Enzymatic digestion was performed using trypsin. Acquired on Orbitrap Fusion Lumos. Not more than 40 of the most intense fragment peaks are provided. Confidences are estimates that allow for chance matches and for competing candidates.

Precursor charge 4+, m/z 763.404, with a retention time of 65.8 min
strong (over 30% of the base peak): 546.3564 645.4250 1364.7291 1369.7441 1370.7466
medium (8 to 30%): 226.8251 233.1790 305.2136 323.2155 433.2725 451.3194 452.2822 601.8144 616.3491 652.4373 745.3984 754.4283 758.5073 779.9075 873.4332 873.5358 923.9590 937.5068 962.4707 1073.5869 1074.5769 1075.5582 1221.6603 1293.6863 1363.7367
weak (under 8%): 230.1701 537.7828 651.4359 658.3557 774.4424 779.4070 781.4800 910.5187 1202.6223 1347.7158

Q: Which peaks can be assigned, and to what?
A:
y1 +K[TMTpro] 451.3194
y4 +EGH 774.4424
y5 +Y 937.5068
y6(2+) +H 537.7828
y8 +GA 1202.6223
y8(2+) 601.8144
y9(2+) +I 658.3557
y11(2+) +NQ 779.4070
y13(2+) +GM 873.4332
y14(2+) +T 923.9590
b1 +[TMTpro]-Q 433.2725
b2 +I 546.3564
b3 +V 645.4250
b4 +L 758.5073
b5 +D 873.5358
cleaved tag 305.2136
y11(2+) 13C 779.9075

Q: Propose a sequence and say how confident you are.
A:
#1 [TMTpro]-QIVLDTETTGMNQIGAHYEGHK[TMTpro]: near certain, 99%